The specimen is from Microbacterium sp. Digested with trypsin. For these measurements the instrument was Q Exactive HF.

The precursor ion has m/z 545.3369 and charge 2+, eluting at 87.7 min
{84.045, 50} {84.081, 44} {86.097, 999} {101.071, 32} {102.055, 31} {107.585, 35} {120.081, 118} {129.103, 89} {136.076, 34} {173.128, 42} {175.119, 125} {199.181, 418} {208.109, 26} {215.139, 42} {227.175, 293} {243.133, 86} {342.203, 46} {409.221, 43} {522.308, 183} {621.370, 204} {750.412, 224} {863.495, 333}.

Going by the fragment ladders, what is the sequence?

Converting the precursor at m/z 545.3369 (2+) to neutral mass gives 1088.659 Da.

y ladder from the C-terminus, baseline water + proton = 19.018:
y1 175.119: +156.101 = R
y3 409.221: +234.102 = a gap, perhaps A + Y, or F + S, or H + P
y4 522.308: +113.087 = L/I
y5 621.370: +99.062 = V
y6 750.412: +129.042 = E
y7 863.495: +113.083 = L/I
The last y ion falls 226.17 short of MH+, which corresponds to possibly L/I + L/I

Combined: (226.17 Da)LEVL(234.102 Da)R. These steps give only the mass of each gap. L = Leu or Ile.

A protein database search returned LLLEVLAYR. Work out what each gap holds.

LL weighs 226.168, for the gap of 226.17.
AY weighs 234.100, for the gap of 234.102.
Calculated mass 1088.659 Da; observed 1088.659 Da.

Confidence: firm
Peak identities: 86.097 -> L/I immonium; 199.181 -> a2; 863.495 -> y7; 227.175 -> b2; 750.412 -> y6; 621.370 -> y5; 522.308 -> y4; 175.119 -> y1; 243.133 -> internal-LE; 84.045 -> E-H2O immonium; 342.203 -> internal-LEV; 409.221 -> y3; 215.139 -> internal-LE-CO; 136.076 -> Y immonium; 102.055 -> E immonium